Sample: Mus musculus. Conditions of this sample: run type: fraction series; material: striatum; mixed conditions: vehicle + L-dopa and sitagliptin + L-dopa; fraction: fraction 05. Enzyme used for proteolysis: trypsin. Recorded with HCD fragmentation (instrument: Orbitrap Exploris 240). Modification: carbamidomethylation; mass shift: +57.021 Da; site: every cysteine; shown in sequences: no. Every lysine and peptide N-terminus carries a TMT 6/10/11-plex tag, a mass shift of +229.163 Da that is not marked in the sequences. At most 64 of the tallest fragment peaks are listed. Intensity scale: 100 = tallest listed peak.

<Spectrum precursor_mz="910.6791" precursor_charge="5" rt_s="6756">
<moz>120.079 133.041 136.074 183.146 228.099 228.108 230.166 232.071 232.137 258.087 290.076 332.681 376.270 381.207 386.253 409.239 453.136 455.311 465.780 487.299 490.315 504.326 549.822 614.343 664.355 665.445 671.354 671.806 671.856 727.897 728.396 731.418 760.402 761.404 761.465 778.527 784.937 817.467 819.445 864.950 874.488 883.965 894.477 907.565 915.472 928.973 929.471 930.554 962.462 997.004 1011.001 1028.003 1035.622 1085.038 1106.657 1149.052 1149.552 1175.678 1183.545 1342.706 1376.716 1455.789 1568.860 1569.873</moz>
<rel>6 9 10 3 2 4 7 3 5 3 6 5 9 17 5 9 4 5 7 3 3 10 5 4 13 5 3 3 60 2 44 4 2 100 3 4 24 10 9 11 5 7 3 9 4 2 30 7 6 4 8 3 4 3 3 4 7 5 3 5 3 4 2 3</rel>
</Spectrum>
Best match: DKDIPAEDIICEYFEPKPLLEQACLIPCQK, 99%
Error: -11.8 ppm; Matched intensity: 83%; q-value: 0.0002; Protein: Thrombospondin type-1 domain-containing protein 7A (Thsd7a, Q69ZU6); Location: 153-182; Measured neutral mass: 4548.359 Da; Residues the ladder does not order: D1-D3, P5-A6, F14-E15, P16-L25
Explained peaks: y(1) = 376.270 | y(2) = 504.326 | y(3) = 664.355 | y(3)^2+ = 332.681 | y(4) = 761.404 | y(4)^2+ = 381.207 | y(5) = 874.488 | b(3) = 817.467 | b(3)^2+ = 409.239 | b(4) = 930.554 | b(4)^2+ = 465.780 | b(6)^2+ = 549.822 | b(7)^2+ = 614.343 | b(8) = 1342.706 | b(8)^2+ = 671.856 | b(9) = 1455.789 | b(9)^2+ = 728.396 | b(10) = 1568.860 | b(10)^2+ = 784.937 | b(11)^2+ = 864.950 | b(12)^2+ = 929.471 | b(13)^2+ = 1011.001 | b(15)^2+ = 1149.052 | y(2)-17 = 487.299 | int AC = 232.071 | int PC = 258.087 | int CE = 290.076 | int CEY = 453.136 | int PK = 455.311 | int PKPL = 665.445 | int FEPK = 731.418 | int PKPLL = 778.527 | int PKPLLE = 907.565 | Imm-F = 120.079 | Imm-C(cam) = 133.041 | Imm-Y = 136.074 | whole tag = 230.166 | b(15)^2+ isotope = 1149.552 | b(10) isotope = 1569.873